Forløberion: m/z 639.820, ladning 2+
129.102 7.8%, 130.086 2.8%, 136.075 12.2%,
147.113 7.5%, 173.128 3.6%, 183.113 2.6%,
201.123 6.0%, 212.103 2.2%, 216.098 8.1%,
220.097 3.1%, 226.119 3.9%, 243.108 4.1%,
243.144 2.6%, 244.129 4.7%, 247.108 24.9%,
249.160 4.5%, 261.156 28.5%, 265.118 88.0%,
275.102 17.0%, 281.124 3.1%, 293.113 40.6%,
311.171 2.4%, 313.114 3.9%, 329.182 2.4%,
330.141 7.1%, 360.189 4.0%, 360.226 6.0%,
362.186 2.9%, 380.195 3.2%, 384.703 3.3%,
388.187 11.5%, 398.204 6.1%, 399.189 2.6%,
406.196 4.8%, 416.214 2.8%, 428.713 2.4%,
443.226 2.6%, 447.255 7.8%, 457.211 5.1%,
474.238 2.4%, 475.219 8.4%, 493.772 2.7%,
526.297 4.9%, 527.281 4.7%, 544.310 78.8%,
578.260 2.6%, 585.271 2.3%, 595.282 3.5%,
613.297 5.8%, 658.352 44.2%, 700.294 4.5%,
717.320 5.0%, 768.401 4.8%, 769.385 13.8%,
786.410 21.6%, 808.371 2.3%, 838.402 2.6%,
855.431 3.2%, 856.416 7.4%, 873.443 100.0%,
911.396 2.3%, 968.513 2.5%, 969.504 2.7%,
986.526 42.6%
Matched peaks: 129.102 = y1-H2O+, 130.086 = y1-NH3+, 136.075 = imm. Y, 147.113 = y1+, 173.128 = internal-LS-CO, 183.113 = internal-LS-H2O, 201.123 = internal-LS, 212.103 = internal-NP, 216.098 = internal-SQ, 243.108 = internal-QN, 243.144 = y2-H2O+, 244.129 = y2-NH3+, 261.156 = y2+, 265.118 = a2+, 275.102 = b2-H2O+, 293.113 = b2+, 311.171 = internal-LSQ-H2O, 329.182 = internal-LSQ, 330.141 = internal-SQN, 360.226 = y3+, 384.703 = y7-H2O++, 388.187 = b3-H2O+, 398.204 = internal-NPSV, 406.196 = b3+, 428.713 = y8-NH3++, 443.226 = internal-LSQN, 447.255 = y4+, 475.219 = b4-H2O+, 493.772 = y9++, 526.297 = y5-H2O+, 527.281 = y5-NH3+, 544.310 = y5+, 658.352 = y6+, 717.320 = b6-H2O+, 768.401 = y7-H2O+, 769.385 = y7-NH3+, 786.410 = y7+, 855.431 = y8-H2O+, 856.416 = y8-NH3+, 873.443 = y8+, 968.513 = y9-H2O+, 969.504 = y9-NH3+, 986.526 = y9+
Leading candidate: EYLSQNPSVNK
Probability: 0.99
Modified residues: none
Calculated monoisotopic mass: 1277.6252 Da
Intensity explained: 87%
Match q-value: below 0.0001
Measured neutral mass: 1277.625 Da
Order taken from the database: E1-Y2

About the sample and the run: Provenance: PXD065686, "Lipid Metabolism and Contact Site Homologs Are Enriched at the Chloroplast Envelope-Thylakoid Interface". Organism of origin: Lathyrus oleraceus. The study asks how lipids move from the chloroplast envelope to the thylakoid membrane, testing for direct membrane contacts. Pea chloroplast membranes were split into inner envelope and thylakoid fractions and then separated on continuous sucrose gradients. Serial gradient fractions were profiled by proteomics to find proteins enriched in an intermediate-density membrane population. Conditions of this sample: material: chloroplast membrane fraction; extract: sucrose gradient membrane fraction, in-gel tryptic digest. Proteolysis: trypsin. Spectra were acquired on Orbitrap Eclipse.